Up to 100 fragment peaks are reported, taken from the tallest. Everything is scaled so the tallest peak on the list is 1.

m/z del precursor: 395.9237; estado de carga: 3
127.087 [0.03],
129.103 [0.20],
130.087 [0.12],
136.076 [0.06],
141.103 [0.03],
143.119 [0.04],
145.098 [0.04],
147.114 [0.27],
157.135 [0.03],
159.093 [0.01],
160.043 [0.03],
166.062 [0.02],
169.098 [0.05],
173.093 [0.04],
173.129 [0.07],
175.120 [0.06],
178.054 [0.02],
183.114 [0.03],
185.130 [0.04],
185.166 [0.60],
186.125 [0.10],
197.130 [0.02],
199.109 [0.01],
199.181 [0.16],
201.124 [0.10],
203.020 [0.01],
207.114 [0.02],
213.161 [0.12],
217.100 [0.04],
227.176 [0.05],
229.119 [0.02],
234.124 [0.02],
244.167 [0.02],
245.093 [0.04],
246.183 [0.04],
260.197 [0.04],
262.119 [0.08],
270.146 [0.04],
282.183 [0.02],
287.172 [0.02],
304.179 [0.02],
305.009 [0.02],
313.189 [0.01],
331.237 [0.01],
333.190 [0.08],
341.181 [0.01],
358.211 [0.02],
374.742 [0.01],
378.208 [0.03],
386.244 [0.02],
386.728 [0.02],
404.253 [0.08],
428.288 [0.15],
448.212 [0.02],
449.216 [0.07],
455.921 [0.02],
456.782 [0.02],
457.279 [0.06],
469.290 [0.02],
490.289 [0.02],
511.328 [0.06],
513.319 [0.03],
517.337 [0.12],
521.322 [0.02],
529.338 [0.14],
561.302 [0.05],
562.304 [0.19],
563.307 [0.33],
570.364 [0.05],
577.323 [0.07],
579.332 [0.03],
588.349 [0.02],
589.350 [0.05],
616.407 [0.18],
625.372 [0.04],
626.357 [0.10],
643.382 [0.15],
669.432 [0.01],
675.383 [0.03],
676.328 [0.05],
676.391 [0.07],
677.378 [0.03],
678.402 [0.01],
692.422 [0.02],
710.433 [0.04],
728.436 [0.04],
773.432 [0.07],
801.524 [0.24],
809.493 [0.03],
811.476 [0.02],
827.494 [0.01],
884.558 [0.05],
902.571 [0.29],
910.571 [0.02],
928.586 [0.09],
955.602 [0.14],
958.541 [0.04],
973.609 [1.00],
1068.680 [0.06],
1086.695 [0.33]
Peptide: VIATK(+57.02)VLGTVK - 0.70 / VLATK(+57.02)VLGTVK - 0.20
I/L variants: identical fragment masses.
Neutral mass: 1184.749 Da
Interpreted peaks under the best match: 147.114 [y1], 246.183 [y2], 404.253 [y4], 517.337 [y5], 616.407 [y6], 801.524 [y7], 902.571 [y8], 973.609 [y9], 1086.695 [y10], 213.161 [b2], 570.364 [b5], 669.432 [b6], 129.103 [y1-H2O], 130.087 [y1-NH3], 386.244 [y4-H2O], 884.558 [y8-H2O], 955.602 [y9-H2O], 1068.680 [y10-H2O], 511.328 [b10-H2O^2], 185.166 [a2], 145.098 [int(AT-CO)], 157.135 [int(IA-CO)], 173.093 [int(AT)], 173.129 [int(TV-CO)], 183.114 [int(TV-H2O)], 185.130 [int(IA)], 201.124 [int(TV)], 287.172 [int(TK(+57.02))], 358.211 [int(ATK(+57.02))], 457.279 [int(ATK(+57.02)V)]

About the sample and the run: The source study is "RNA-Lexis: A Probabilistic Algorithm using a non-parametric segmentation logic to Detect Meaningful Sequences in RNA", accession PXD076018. Derived from Homo sapiens. The enzyme used for digestion was trypsin. Acquisition was done on Orbitrap Exploris 480. Multiply charged fragments may be listed at their singly charged m/z, since the data were charge-deconvoluted.